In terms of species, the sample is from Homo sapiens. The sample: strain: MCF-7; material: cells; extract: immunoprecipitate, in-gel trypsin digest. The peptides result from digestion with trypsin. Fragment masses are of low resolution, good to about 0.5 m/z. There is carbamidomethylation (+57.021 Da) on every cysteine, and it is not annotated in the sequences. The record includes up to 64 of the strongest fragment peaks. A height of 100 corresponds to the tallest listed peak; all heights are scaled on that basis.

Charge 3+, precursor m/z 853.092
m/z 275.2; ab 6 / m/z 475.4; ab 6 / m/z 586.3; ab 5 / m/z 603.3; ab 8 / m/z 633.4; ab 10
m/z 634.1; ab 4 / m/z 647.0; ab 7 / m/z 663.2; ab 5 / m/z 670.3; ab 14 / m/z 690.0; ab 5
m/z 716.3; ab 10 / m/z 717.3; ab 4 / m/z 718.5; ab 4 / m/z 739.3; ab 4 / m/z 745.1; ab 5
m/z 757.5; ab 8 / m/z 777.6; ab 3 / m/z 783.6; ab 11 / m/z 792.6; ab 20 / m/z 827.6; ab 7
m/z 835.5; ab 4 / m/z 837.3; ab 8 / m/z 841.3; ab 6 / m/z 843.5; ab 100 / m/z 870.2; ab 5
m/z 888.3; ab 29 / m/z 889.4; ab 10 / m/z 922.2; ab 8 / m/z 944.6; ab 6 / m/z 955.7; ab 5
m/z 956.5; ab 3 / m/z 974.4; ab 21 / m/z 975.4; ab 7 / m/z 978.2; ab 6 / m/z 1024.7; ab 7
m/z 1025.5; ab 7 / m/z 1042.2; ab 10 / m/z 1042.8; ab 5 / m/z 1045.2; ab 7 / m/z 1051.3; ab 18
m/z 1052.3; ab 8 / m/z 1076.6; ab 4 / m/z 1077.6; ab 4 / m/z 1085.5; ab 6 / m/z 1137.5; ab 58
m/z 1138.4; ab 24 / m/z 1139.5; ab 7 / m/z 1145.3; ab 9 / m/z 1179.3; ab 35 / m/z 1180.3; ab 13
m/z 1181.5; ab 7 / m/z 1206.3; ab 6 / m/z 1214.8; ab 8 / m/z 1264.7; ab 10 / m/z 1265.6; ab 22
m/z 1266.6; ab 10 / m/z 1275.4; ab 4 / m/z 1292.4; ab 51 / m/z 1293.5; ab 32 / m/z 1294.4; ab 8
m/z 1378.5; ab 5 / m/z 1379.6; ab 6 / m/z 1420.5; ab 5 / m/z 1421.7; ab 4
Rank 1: [Delta:H(2)C(2)]-SRAEAESMYQIKYEELQSLAGK - 75%
Measured neutral mass: 2556.254 Da
Ion assignments: 1137.5 = y10, 1292.4 = b11, 1179.3 = b10, 1293.5 = b11 13C, 888.3 = b8, 1138.4 = y10 13C, 1265.6 = y11, 974.4 = y9, 792.6 = b13++, 1051.3 = b9, 670.3 = b6, 1180.3 = b10 13C, 783.6 = b13-H2O++ or b13-NH3++, 716.3 = y7, 1042.2 = b17++, 1266.6 = y11 13C, 889.4 = b8 13C, 633.4 = y11++, 1052.3 = b9 13C, 757.5 = b7 or y20-H2O+++, 603.3 = y6, 975.4 = y9 13C, 647.0 = b11++, 1085.5 = b18++, 1206.3 = b21++, 944.6 = y16++, 475.4 = y5, 978.2 = b16++, 275.2 = y3, 1420.5 = b12, 870.2 = b8-H2O, 1378.5 = y12, 586.3 = y6-NH3, 690.0 = y12++, 717.3 = y7 13C, 1421.7 = b12 13C, 739.3 = b7-H2O, 835.5 = y14++